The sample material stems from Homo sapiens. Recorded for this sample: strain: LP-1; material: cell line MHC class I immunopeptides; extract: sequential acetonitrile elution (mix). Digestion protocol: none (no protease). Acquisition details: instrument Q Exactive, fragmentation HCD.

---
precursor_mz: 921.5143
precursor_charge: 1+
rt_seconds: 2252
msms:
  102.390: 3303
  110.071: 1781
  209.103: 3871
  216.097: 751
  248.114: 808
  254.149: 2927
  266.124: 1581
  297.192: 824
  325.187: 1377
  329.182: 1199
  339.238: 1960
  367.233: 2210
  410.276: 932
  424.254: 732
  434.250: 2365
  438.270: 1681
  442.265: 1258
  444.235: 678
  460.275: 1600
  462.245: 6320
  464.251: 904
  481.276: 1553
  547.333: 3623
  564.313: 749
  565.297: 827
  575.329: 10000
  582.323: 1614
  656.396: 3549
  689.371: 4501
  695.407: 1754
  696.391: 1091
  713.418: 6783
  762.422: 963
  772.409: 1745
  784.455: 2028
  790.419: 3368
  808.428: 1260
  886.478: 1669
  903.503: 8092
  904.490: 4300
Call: HAGPVINTL
Assignment confidence: 99%
Molecular formula: C41H68N12O12
Calculated monoisotopic mass: 920.5080 Da
Explained intensity: 82%
Backbone bonds with an ion: 7 of 8
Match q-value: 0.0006
Source protein: CREB-binding protein (CREBBP, Q92793)
Protein positions: 1638-1646
Species: Homo sapiens
Residues whose order the peaks leave open: P4-V5
Peak assignments:
- imm H, 110.071
- b2, 209.103
- internal-NT, 216.097
- internal-GPV, 254.149
- b3, 266.124
- internal-AGPV, 325.187
- y3-H2O, 329.182
- internal-GPVI, 367.233
- internal-PVIN, 424.254
- a5, 434.250
- y4-H2O, 442.265
- b5-H2O, 444.235
- y4, 460.275
- b5, 462.245
- a6, 547.333
- b6, 575.329
- y6, 656.396
- b7, 689.371
- y7-H2O, 695.407
- y7-NH3, 696.391
- y7, 713.418
- a8, 762.422
- b8-H2O, 772.409
- y8, 784.455
- b8, 790.419
- parent-H2O, 903.503
- parent-NH3, 904.490